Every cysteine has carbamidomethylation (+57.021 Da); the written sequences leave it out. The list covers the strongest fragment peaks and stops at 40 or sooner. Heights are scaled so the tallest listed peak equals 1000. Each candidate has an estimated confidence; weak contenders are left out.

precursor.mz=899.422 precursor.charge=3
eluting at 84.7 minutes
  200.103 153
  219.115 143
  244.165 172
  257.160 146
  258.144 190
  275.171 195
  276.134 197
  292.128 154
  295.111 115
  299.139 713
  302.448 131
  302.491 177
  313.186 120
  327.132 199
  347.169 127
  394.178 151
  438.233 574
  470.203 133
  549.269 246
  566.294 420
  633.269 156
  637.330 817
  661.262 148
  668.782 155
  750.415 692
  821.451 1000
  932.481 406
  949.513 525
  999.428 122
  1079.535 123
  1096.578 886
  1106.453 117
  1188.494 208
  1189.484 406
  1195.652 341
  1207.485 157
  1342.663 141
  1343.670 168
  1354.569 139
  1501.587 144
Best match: YYGGGYGSTQATFM(ox)VFQALAQYQK picked at isotope +1 (favoured, 80%); or YYGGGYGSTQ(deam)ATFM(ox)VFQALAQYQK (outside chance, 10%)
What each peak is for the first candidate: 821.451 y7, 1096.578 y9, 637.330 y5, 299.139 a2, 750.415 y6, 438.233 y3, 949.513 y8, 566.294 y4, 1189.484 b12-NH3, 932.481 y8-NH3, 1195.652 y10, 549.269 y4-NH3, 1188.494 b12-H2O, 327.132 b2, 276.134 int FQ, 275.171 y2, 258.144 y2-NH3, 633.269 a6, 292.128 int QY, 200.103 int QA, 394.178 int FM(ox)V, 661.262 b6, 257.160 y2-H2O, 347.169 int FQA, 313.186 int QAL, 295.111 int FM(ox)

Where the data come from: The analysed material came from Homo sapiens. Plasma proteomics of biologic-naive axial spondyloarthritis patients before and during treatment with the TNF inhibitor adalimumab, sampled at baseline, day 3-5, week 2 and week 14. Patients were classified as responders or non-responders by ASAS20 at week 14 to find markers of treatment effect and response. Experimental condition: material: depleted plasma; treatment: adalimumab; clinical group: axial spondyloarthritis, responder. Digest: trypsin. Spectra from Q Exactive HF.